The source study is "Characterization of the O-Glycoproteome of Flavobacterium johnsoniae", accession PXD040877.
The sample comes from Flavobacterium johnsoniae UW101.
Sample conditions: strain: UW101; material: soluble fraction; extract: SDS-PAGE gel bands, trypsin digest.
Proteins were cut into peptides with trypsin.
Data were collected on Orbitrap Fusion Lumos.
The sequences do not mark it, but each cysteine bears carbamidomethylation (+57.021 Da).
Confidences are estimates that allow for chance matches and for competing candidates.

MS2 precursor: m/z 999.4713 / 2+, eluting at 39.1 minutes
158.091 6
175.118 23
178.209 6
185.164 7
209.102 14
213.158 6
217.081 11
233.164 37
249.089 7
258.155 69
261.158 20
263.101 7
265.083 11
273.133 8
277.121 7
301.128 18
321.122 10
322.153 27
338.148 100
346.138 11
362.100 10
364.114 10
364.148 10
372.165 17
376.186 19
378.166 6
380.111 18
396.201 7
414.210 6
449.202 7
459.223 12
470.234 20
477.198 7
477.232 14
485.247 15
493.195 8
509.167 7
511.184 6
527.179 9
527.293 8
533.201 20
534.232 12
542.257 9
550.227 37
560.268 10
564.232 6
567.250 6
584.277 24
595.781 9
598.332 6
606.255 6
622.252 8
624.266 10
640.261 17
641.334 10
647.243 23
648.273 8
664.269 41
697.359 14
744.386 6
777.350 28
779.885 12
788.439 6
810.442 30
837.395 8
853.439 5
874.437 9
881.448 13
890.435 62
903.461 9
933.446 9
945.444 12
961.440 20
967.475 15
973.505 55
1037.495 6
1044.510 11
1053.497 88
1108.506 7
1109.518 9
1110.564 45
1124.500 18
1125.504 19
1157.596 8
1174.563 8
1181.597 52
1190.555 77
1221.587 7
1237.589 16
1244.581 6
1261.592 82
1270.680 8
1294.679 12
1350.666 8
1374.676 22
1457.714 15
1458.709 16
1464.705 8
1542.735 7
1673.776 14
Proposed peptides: {"LFDTM(+15.99)IAHYLINPDM(+31.99)R": 0.90}
Elemental formula: C88H136N22O27S2
Monoisotopic mass: 1996.9387 Da
Error: -5.3 ppm
Matched intensity: 60%
Bonds covered: 13 of 15
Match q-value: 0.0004
Protein match: DNA polymerase I (polA, A5FJH6)
Species: Flavobacterium johnsoniae
Measured neutral mass: 1996.928 Da
Order not fixed by the main ion series: L1-F2, P13-D14
What each peak is: 158.091: y1-NH3; 175.118: y1; 209.102: internal AH; 217.081: internal DT; 233.164: a2; 249.089: internal TM(+15.99); 261.158: b2; 263.101: internal FD; 273.133: internal HY-CO; 301.128: internal HY; 321.122: y2-NH3; 338.148: y2; 346.138: internal FDT-H2O; 364.114: internal DTM(+15.99); 364.148: internal FDT; 372.165: internal AHY; 376.186: b3; 414.210: internal HYL; 459.223: b4-H2O; 477.198: internal DTM(+15.99)I; 477.232: b4; 485.247: internal IAHY; 511.184: internal FDTM(+15.99); 527.293: internal HYLI; 533.201: y4-NH3; 550.227: y4; 560.268: b5-CH4SO; 595.781: y9(2+); 606.255: b5-H2O; 624.266: b5; 647.243: y5-NH3; 664.269: y5; 744.386: b7-CH4SO; 777.350: y6; 881.448: b8-CH4SO; 890.435: y7; 945.444: b8; 967.475: prec-CH4SO(2+); 1044.510: b9-CH4SO; 1053.497: y8; 1108.506: b9; 1109.518: b9+i; 1157.596: b10-CH4SO; 1190.555: y9; 1221.587: b10; 1261.592: y10; 1270.680: b11-CH4SO; 1374.676: y11; 1457.714: y12-CH4SO; 1458.709: y12-CH4SO+i; 1673.776: y14-CH4SO